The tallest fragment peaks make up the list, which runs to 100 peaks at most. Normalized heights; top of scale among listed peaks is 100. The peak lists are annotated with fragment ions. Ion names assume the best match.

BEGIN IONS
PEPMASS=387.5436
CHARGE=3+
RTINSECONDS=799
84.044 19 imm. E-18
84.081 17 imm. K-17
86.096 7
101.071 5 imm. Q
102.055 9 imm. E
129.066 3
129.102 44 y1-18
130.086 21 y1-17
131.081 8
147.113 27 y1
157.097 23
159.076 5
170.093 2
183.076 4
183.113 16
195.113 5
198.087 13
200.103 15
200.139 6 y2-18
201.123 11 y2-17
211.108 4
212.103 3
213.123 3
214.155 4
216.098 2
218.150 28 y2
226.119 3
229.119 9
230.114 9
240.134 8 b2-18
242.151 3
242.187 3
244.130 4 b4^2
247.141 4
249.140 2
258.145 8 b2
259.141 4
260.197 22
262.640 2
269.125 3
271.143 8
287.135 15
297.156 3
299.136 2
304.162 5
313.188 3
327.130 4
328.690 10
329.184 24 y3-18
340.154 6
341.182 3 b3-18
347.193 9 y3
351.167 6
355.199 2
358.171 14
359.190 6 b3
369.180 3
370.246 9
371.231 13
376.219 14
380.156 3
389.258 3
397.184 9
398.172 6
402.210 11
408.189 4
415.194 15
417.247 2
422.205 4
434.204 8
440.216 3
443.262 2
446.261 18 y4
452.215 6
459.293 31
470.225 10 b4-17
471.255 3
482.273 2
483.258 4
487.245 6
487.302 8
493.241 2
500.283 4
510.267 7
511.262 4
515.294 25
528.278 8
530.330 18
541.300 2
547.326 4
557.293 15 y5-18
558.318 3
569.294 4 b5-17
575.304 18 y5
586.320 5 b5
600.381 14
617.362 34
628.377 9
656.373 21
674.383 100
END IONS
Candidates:
#1 KETQVEVEAK - 0.99
Modified residues: none
Precursor mass error: +0.4 ppm
Matched intensity: 32%
Backbone bonds with an ion: 8 of 9
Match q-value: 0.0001
Protein match: ATP synthase subunit b', chloroplastic (KIW84_020201, A0A9D5B718)
Residues: 210-219
Taxon: Pisum sativum
Neutral mass: 1159.609 Da
Stretches of unproven order: K1-E2
Another precursor seems to contribute: VGSAAQLK, charge 2, m/z 387.23; its peaks: b2 157.097, y2 260.197, y4 459.293, y5 530.330, y6 617.362, y7 674.383

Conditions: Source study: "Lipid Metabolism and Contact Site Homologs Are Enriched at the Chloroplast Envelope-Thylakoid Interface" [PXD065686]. The biological material was derived from Lathyrus oleraceus. Experimental condition: material: chloroplast membrane fraction; extract: sucrose gradient membrane fraction, in-gel tryptic digest. The proteins had been digested by trypsin. Data were collected on Orbitrap Eclipse.